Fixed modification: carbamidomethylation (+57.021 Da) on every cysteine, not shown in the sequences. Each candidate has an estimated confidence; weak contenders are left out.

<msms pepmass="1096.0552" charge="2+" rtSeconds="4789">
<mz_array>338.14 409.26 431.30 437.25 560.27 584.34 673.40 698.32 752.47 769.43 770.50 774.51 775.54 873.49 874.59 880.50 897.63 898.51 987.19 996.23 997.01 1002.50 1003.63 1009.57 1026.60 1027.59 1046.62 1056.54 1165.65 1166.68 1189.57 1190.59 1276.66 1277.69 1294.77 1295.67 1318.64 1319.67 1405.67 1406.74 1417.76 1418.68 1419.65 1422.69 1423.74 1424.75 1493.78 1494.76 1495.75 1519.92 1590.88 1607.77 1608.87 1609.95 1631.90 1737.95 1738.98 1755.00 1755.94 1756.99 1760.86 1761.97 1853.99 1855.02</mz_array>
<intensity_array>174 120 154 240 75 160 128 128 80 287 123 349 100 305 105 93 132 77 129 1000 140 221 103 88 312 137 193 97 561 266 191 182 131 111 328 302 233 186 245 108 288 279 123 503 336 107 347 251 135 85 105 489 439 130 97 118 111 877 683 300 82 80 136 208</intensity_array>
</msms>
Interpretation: VTHVFNAQEYEVTLENGIK (prob. 99%)
Elemental formula: C98H151N25O32
Monoisotopic mass: 2190.0957 Da
Precursor error: +0.1 ppm
Share of listed intensity explained: 89%
Bonds covered: 15 of 18
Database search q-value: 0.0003
Observed mass: 2190.096 Da
Fragment ions: 431.30 y4 | 560.27 y5 | 673.40 y6 | 774.51 y7 | 873.49 y8 | 1002.50 y9 | 1165.65 y10 | 1294.77 y11 | 1422.69 y12 | 1493.78 y13 | 1607.77 y14 | 1755.00 y15 | 1853.99 y16 | 996.23 y17^2+ | 1046.62 y18^2+ | 338.14 b3 | 437.25 b4 | 584.34 b5 | 698.32 b6 | 769.43 b7 | 897.63 b8 | 1026.60 b9 | 1189.57 b10 | 1318.64 b11 | 1417.76 b12 | 1631.90 b14 | 1760.86 b15 | 1276.66 y11-H2O | 1405.67 y12-NH3 | 1590.88 y14-NH3 | 1737.95 y15-NH3 | 987.19 y17-H2O^2+ | 752.47 b7-NH3 | 880.50 b8-NH3 | 1009.57 b9-NH3 | 409.26 a4 | 770.50 b7 iso1 | 775.54 y7 iso1 | 874.59 y8 iso1 | 898.51 b8 iso1 | 1003.63 y9 iso1 | 1027.59 b9 iso1 | 1166.68 y10 iso1 | 1295.67 y11 iso1 | 1319.67 b11 iso1 | 1406.74 y12-NH3 iso1 | 1418.68 b12 iso1 | 1423.74 y12 iso1 | 1494.76 y13 iso1 | 1608.87 y14 iso1 | 1738.98 y15-NH3 iso1 | 1755.94 y15 iso1 | 1761.97 b15 iso1

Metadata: The study's record names Mesomycoplasma hyopneumoniae 232 and Mycoplasma feriruminatoris. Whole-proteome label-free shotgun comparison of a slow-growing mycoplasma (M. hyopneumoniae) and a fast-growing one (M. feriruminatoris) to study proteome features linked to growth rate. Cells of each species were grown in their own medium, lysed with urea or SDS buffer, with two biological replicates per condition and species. Sample details: strain: 232; material: cells; medium: Hayflick medium without glucose with 0.5% sodium pyruvate; time: 48 h growth. Protein digestion was performed with trypsin. Run on LTQ Orbitrap Velos, fragmented with CID. Fragment m/z values are accurate only to about 0.5.